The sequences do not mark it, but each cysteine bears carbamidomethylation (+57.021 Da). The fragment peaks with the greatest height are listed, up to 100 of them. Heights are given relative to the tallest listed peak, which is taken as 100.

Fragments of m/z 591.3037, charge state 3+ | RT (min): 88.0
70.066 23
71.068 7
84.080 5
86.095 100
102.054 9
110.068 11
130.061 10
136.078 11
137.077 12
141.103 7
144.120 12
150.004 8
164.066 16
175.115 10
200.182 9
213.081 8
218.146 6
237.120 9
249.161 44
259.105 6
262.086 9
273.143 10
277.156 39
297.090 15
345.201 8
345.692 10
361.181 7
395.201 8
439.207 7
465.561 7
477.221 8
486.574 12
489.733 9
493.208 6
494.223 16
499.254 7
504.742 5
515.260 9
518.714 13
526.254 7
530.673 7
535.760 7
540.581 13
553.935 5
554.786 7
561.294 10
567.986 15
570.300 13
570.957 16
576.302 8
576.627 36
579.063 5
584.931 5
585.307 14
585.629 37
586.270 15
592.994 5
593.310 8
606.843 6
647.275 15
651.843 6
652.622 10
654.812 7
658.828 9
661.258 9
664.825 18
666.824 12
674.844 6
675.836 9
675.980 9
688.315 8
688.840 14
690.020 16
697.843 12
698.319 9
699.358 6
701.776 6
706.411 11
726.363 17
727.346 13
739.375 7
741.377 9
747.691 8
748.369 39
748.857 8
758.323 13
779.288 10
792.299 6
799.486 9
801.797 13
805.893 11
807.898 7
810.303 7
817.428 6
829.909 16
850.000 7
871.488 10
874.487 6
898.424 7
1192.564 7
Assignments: nothing assigned
Ranking: no confident match

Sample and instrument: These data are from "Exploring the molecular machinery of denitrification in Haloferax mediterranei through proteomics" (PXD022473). The sample was prepared from Haloferax mediterranei ATCC 33500. Sample details: strain: R-4 (ATCC 33500); material: membrane fraction (detergent micelles); genotype: wild type; treatment: anaerobic with 50 mM nitrate (denitrifying); time: 6 days anaerobic incubation; medium: 20% salt water with 0.5% yeast extract; extract: Triton X-100 solubilised membrane proteins; method: reversed-phase peptide LC, positive ESI QTOF, Auto MS/MS. Digested with trypsin. Fragmented by CID.